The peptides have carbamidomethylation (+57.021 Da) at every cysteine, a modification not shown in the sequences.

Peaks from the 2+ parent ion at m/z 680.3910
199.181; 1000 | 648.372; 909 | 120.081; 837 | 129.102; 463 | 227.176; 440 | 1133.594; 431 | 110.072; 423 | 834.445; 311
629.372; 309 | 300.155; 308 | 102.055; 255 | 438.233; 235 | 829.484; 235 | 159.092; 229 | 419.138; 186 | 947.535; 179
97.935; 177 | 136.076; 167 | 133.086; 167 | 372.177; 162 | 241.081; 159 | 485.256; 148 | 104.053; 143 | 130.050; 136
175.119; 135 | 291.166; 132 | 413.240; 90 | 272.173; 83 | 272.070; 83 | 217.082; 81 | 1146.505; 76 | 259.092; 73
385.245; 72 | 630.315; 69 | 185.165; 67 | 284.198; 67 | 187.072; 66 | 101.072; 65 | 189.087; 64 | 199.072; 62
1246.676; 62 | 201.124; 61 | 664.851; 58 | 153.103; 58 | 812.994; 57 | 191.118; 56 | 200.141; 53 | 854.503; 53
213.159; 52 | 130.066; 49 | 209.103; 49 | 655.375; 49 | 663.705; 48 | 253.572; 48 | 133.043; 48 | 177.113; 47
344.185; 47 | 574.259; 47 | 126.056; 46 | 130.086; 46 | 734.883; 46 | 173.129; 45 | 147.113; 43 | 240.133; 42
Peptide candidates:
#1 ILGELWPLFSGK	0.90
Calculated monoisotopic mass: 1358.7598 Da
Intensity explained: 59%
Backbone bonds with an ion: 9 of 11
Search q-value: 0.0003
From protein: ABC transporter domain-containing protein (NEMVEDRAFT_v1g246933, A7SRG2)
Position in protein: 519-530
Species: Nematostella vectensis
Precursor neutral mass: 1358.767 Da
Order not shown by the fragments: P7-L8, S10-G11
Identified fragments:
199.18: a2
648.37: y6
120.08: imm F
129.10: y1-H2O
227.18: b2
1133.59: y10
834.45: y7
300.16: internal LGE
102.06: imm E
438.23: y4
159.09: imm W
947.54: y8
291.17: y3
413.24: b4
385.25: a4
284.20: b3
187.07: internal GE
1246.68: y11
130.09: y1-NH3
147.11: y1

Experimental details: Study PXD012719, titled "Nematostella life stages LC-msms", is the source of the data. Sample species: Nematostella vectensis. Proteolysis was carried out with trypsin. MS instrument: Q Exactive | fragmentation: HCD.